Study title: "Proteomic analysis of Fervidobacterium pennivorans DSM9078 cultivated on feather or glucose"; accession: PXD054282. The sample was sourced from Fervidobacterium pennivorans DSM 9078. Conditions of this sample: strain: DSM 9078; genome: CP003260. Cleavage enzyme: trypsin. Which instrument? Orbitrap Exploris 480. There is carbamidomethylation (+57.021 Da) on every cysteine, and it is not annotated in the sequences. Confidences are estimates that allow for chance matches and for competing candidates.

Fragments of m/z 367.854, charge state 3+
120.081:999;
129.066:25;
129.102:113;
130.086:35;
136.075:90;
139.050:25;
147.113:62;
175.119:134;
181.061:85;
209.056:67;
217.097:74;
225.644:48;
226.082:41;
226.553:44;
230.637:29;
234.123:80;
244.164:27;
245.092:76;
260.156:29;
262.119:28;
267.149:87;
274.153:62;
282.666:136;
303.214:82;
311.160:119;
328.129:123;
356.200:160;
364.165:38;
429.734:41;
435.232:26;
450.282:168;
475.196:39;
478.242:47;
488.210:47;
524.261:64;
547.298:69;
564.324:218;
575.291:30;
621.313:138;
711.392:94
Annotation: {"y1": 175.119, "y2": 303.214, "y3": 450.282, "y3^2+": 225.644, "y4": 564.324, "y4^2+": 282.666, "y5": 711.392, "y5^2+": 356.200, "y6^2+": 429.734, "y4-17": 547.298, "y4-17^2+": 274.153, "y7-17^2+": 478.242, "b2-18": 226.082, "internal-NF-28": 234.123, "internal-NF": 262.119, "immonium F": 120.081}
Best match: ENFFNFKR
Match confidence: 0.99
Mods: none | Chemical formula: C52H72N14O13 | Calculated mass: 1100.5403 Da | Explained intensity: 62% | Bonds covered: 6 of 7 | From protein: HD superfamily hydrolase (Ferpe_1347, H9UD31) | Residues: 332-339 | Residues the ladder does not order: E1-N2